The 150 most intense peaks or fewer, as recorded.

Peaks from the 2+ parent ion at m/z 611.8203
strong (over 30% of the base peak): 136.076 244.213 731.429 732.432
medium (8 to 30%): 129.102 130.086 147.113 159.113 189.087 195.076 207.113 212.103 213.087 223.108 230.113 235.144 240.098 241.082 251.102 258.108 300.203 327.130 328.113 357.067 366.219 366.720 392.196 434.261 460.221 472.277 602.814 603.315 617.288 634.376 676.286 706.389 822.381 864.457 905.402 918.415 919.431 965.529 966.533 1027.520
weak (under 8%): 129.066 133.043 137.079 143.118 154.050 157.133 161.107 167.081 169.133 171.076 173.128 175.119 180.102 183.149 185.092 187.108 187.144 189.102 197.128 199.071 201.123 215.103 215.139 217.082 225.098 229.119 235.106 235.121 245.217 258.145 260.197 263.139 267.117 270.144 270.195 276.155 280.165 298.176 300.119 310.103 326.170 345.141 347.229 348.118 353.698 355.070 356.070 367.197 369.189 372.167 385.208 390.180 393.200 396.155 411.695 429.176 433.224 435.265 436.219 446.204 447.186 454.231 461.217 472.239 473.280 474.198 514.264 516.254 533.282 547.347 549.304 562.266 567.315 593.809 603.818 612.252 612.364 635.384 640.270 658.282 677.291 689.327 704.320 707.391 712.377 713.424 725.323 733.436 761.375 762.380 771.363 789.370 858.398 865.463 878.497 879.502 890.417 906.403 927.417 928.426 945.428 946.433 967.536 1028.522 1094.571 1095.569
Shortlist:
  QESFPSISSIK 99%
PTMs: none
Molecular formula: C54H87N13O19
Calculated mass: 1221.6241 Da
Precursor error: +1.6 ppm
Bonds covered: 10 of 10
Species: Entamoeba histolytica
Neutral mass: 1221.626 Da
Order taken from the database: none
Peak identities:
- 731.429: y7
- 732.432: y7 13C
- 602.814: precursor-H2O^2+
- 147.113: y1
- 965.529: y9
- 129.102: y1-H2O
- 603.315: precursor-H2O^2+ 13C
- 366.219: y7^2+
- 434.261: y4
- 230.113: a2
- 240.098: b2-H2O
- 130.086: y1-NH3
- 966.533: y9 13C
- 634.376: y6
- 258.108: b2
- 241.082: b2-NH3
- 328.113: b3-NH3
- 327.130: b3-H2O
- 366.720: y7^2+ 13C
- 347.229: y3
- 878.497: y8
- 474.198: b4-H2O
- 733.436: y7 13C2
- 260.197: y2
- 345.141: b3
- 945.428: b9-H2O
- 547.347: y5
- 713.424: y7-H2O
- 385.208: int PSIS
- 879.502: y8 13C
- 603.818: precursor-H2O^2+ 13C2
- 658.282: b6-H2O
- 280.165: int PSI-H2O
- 789.370: b7
- 1094.571: y10
- 635.384: y6 13C
- 435.265: y4 13C
- 472.239: int PSISS
- 967.536: y9 13C2
- 298.176: int PSI
- 771.363: b7-H2O
- 1095.569: y10 13C
- 858.398: b8-H2O
- 946.433: b9-H2O 13C

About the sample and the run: Sample from Entamoeba histolytica HM-1:IMSS. Experimental condition: strain: HM-1:IMSS; material: trophozoites; genotype: empty vector (pEhEx-HA mock); treatment: DSP crosslinking; medium: BIS medium; extract: anti-HA co-immunoprecipitation eluate. Digestion enzyme: trypsin. The measurements were made on Orbitrap Fusion Lumos.